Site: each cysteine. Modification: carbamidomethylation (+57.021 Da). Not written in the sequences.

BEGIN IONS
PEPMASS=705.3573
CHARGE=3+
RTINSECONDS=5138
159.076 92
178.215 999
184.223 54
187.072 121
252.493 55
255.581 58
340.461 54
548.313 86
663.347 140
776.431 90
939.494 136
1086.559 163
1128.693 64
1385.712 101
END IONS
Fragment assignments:
159.08,a2
187.07,b2
548.31,y4
663.35,y5
776.43,y6
939.49,y7
1086.56,y8
1385.71,y10
Ranking:
1. DAASGEVVGK(+114.04)FYLDLYPR, probability 90%
Precursor mass error: +1.0 ppm
Explained intensity: 42%
Bond coverage: 7 of 17
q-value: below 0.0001
From protein: Thimet oligopeptidase (THOP1, P52888)
Residues: 401-418
Taxon: Homo sapiens
Stretches of unproven order: D1-A2, A3-V8, G9-K10, L15-R18

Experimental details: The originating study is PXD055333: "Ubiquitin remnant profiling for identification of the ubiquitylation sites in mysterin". The origin of the sample is Homo sapiens. Sample details: strain: HEK293T; material: cells; genotype: mysterin wild type overexpression; extract: K-ε-GG ubiquitin remnant peptide enrichment. Proteolytic enzyme: trypsin. Run on Orbitrap Fusion Lumos, fragmented with HCD.